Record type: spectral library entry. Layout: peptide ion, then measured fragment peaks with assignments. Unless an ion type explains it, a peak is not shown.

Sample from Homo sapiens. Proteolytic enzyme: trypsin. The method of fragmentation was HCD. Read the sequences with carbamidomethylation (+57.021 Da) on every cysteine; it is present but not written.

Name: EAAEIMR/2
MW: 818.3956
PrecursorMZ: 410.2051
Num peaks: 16
84.045 36 E-H2O immonium
86.097 100 L/I immonium
102.056 51 a1
104.053 7 M immonium
112.087 9 R-NH3 immonium
158.093 7 y1-NH3
173.093 43 a2
175.120 51 y1
183.078 9 b2-H2O
201.088 40 b2
289.133 6 y2-NH3
306.160 19 y2
419.245 28 y3
530.276 7 y4-H2O
548.291 16 y4
619.329 18 y5
Confidence: 99%

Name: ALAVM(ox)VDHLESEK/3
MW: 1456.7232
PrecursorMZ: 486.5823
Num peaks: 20
102.056 12 E immonium
104.054 6 M immonium
110.072 16 H immonium
129.103 36 y1-H2O
130.087 20 y1-NH3
147.113 30 y1
157.134 100 a2
185.129 32 b2
318.149 8 internal AVM(ox)
363.190 9 y3
520.258 13 y9-CH4SO 2+
552.257 23 y9 2+
605.310 15 y5
637.309 8 y11 2+
637.814 8 y11 2+ 13C
742.382 12 y6
857.402 12 y7
956.475 14 y8
1039.509 8 y9-CH4SO
1103.503 7 y9
Confidence: 99%